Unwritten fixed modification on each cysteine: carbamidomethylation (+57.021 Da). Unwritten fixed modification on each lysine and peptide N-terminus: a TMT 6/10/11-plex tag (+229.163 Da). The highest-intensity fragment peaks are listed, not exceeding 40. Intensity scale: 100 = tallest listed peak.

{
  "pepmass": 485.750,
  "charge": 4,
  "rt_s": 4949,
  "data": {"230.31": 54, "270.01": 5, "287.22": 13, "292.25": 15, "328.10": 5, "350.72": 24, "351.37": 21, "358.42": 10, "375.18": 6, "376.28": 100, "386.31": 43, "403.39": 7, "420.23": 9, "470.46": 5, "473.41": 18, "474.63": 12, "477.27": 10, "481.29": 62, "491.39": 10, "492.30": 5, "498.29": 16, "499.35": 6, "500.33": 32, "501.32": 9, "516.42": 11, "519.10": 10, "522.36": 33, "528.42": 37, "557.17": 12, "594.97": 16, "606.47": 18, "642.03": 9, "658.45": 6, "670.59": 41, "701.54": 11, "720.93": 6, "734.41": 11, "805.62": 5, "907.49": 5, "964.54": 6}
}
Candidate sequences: unknown
Neutral mass: 1938.971 Da

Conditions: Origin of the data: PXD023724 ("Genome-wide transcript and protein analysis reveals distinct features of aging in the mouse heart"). Biological source: Mus musculus. Cross-sectional aging study of hearts from genetically diverse Diversity Outbred mice at 6, 12 and 18 months of age, combining transcriptome and TMT proteome data to find age-related changes and genetic loci modulating them. Ten mice of mixed age and sex were labelled per TMT 10-plex batch, and each batch was fractionated. Recorded for this sample: strain: Diversity Outbred; material: heart; mixed in run: 10 mice of ages 6, 12 and 18 months, both sexes. Digestion of the proteins employed trypsin. Instrument: Orbitrap Fusion; fragmentation: CID. Low-resolution MS/MS; allow 0.5 m/z on fragment masses.